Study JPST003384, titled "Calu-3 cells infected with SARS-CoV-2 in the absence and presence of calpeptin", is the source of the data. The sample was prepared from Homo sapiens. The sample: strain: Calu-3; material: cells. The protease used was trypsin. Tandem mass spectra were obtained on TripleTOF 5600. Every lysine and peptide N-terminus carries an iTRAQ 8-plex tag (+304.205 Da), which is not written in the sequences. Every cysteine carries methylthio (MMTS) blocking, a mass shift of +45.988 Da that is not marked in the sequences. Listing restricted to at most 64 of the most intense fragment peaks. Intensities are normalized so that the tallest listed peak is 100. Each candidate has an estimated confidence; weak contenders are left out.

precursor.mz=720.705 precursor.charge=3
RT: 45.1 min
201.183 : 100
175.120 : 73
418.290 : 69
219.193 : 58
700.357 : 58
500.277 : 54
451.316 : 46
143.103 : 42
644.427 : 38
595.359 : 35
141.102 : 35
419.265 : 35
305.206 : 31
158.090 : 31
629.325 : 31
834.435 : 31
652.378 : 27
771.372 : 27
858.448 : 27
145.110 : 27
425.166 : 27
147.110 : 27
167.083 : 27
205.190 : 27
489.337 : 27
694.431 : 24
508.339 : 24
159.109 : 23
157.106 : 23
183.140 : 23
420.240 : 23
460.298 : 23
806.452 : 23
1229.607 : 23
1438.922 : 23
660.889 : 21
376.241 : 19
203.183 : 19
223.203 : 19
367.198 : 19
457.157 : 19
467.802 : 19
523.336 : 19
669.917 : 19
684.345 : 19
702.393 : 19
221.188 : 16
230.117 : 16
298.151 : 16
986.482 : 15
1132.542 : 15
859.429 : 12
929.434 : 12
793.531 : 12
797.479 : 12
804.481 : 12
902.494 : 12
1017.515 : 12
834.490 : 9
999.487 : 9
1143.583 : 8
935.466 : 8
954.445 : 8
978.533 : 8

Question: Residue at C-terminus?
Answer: It is arginine (R).

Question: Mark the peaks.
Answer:
mz,ion
175.120,y1
902.494,y8
1017.515,y9
1132.542,y10
1229.607,y11
418.290,b1
489.337,b2
834.435,b5
1143.583,b8
158.090,y1-NH3
806.452,a5

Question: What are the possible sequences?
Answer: LASEEPPDDEEALATIR
Estimated probability: 99%

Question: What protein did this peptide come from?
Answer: Ataxin-10 (ATXN10, Q9UBB4), residues 289 to 305.